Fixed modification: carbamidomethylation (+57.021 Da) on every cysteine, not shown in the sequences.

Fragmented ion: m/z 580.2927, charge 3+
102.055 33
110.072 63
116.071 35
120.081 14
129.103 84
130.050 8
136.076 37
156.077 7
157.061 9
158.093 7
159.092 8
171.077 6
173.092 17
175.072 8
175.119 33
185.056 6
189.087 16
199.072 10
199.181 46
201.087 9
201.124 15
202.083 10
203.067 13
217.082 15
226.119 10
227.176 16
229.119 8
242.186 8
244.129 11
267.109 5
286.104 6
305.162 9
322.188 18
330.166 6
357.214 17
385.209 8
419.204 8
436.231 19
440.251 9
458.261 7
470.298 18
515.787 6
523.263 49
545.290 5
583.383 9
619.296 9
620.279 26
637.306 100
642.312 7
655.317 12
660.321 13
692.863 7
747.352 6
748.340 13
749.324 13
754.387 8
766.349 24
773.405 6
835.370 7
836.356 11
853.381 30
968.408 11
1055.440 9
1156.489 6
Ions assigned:
* 175.119 = y1 +R
* 322.188 = y2 +F
* 436.231 = y3 +N
* 523.263 = y4 +S
* 637.306 = y5 +N
* 766.349 = y6 +E
* 853.381 = y7 +S
* 968.408 = y8 +D
* 1055.440 = y9 +S
* 1156.489 = y10 +T
* 227.176 = b2 +IL
* 470.298 = b4 +KD
* 583.383 = b5 +I
* 158.093 = y1-NH3
* 305.162 = y2-NH3
* 419.204 = y3-NH3
* 619.296 = y5-H2O
* 620.279 = y5-NH3
* 748.340 = y6-H2O
* 749.324 = y6-NH3
* 835.370 = y7-H2O
* 836.356 = y7-NH3
* 199.181 = a2
* 171.077 = internal TS-H2O
* 175.072 = internal SD-CO
* 185.056 = internal SD-H2O
* 189.087 = internal TS
* 199.072 = internal SE-H2O
* 201.124 = internal DI-CO
* 202.083 = internal NS
* 203.067 = internal SD
* 217.082 = internal SE
* 229.119 = internal DI
* 242.186 = internal LK
* 244.129 = internal KD
* 330.166 = internal DIT
* 357.214 = internal LKD
* 458.261 = internal KDIT
* 102.055 = Imm-E
* 120.081 = Imm-F
Match: ILKDITSDSENSNFR
Confidence in the match: 99%
Mass error: +1.7 ppm | Explained intensity: 64% | Order not shown by the fragments: K3-D4

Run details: Sample organism: Homo sapiens. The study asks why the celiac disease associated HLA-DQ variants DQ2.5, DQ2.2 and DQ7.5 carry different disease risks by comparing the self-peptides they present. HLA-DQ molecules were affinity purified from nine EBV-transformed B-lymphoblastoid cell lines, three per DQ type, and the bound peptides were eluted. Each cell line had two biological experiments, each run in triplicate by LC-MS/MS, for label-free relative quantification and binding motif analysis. Sample conditions: strain: EBV-transformed B-lymphoblastoid cell line; material: cells; medium: RPMI with 10% fetal calf serum; extract: HLA-DQ bound peptides, anti-DQ affinity purification and acid elution; method: nano-LC C18, Q Exactive data-dependent acquisition, positive mode. Fragmentation was done with HCD.